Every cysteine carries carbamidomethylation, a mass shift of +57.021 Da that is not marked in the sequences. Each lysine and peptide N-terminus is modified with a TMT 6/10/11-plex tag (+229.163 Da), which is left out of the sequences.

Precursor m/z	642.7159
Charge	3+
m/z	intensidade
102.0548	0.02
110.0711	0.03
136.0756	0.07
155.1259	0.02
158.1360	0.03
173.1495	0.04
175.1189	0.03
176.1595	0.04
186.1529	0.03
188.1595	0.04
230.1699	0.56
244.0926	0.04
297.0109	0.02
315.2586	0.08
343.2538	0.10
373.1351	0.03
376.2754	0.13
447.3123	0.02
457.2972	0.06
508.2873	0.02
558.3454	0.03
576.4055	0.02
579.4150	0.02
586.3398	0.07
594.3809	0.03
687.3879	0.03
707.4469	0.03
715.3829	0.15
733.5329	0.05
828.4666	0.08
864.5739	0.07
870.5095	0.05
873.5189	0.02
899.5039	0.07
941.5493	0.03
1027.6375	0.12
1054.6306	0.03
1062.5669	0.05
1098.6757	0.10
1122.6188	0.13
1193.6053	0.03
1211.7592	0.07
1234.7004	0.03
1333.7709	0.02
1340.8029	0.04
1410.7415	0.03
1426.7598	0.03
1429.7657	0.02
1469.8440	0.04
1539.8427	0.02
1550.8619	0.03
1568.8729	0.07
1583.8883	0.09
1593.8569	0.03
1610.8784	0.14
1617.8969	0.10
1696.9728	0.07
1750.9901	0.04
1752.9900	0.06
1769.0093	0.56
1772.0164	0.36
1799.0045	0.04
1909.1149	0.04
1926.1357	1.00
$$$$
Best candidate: LNEELAYMKK (99%)
Molecular formula: C79[13C]12H151N16[15N]3O23S; Error: -0.3 ppm; Explained intensity: 57%; Measured neutral mass: 1925.126 Da
Ions assigned: 376.28 y1, 733.53 y2, 864.57 y3, 1027.64 y4, 1098.68 y5, 1211.76 y6, 1340.80 y7, 1469.84 y8, 1583.89 y9, 343.25 b1, 457.30 b2, 586.34 b3, 715.38 b4, 828.47 b5, 899.50 b6, 1062.57 b7, 1193.61 b8, 1550.86 b9, 315.26 a1, 558.35 a3, 687.39 a4, 1926.14 parent, 373.14 NEE internal, 102.05 immonium E, 136.08 immonium Y, 230.17 intact tag

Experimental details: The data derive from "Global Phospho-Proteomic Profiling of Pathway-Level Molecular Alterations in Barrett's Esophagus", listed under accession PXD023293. Species: Homo sapiens. The sample: material: esophageal biopsy; multiplexed: Barrett's esophagus, paired adjacent normal and non-Barrett's control biopsies. Protein digestion was performed with trypsin. The measurements were made on Q Exactive HF-X. Charge deconvolution was applied to those fragments whose charge was readable.